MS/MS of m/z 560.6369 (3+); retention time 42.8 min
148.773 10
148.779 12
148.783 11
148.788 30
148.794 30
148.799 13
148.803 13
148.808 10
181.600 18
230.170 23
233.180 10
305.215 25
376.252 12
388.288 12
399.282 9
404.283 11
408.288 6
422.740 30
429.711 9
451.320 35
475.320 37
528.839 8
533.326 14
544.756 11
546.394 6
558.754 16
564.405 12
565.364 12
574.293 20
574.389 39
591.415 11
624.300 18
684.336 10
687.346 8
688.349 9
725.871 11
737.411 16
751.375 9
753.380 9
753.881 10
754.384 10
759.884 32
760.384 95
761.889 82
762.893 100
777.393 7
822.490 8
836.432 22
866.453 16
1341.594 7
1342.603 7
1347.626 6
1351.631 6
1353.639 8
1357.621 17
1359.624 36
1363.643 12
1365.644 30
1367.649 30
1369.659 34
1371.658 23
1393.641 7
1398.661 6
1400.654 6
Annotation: 451.320: y1 +K(tmtpro), 564.405: y2 +I, 422.740: y4^2 +E(na)E, 574.293: y7^2 +TSD, 404.283: b1 +(tmtpro)-V, 533.326: b2 +E, 836.432: b5 +TSD, 546.394: y2-18, 305.215: tag ion
Best candidate: (tmtpro)-VETSDEEIK(tmtpro) and a sodium ion in place of a proton (+21.982 Da), position not fixed by the fragments, probability 40%

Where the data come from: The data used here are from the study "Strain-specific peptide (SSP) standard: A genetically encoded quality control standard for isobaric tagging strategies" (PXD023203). Species: Mus musculus. Mouse liver proteins digested with trypsin, peptides labelled with TMTpro 16-plex, pooled 1:1 across channels, C18 SPE; Orbitrap Eclipse LC-MS with hrMS2, SPS-MS3 or RTS-MS3 acquisition, with or without FAIMS. Experimental condition: material: liver; mixed channels: liver from 8 mouse strains (129S1/SvImJ, A/J, C57BL/6J, CAST/EiJ, NOD/ShiLtJ, NZO/HlLtJ, PWK/PhJ, WSB/EiJ). For digestion, trypsin was used. Instrument = Orbitrap Eclipse; fragmentation = HCD.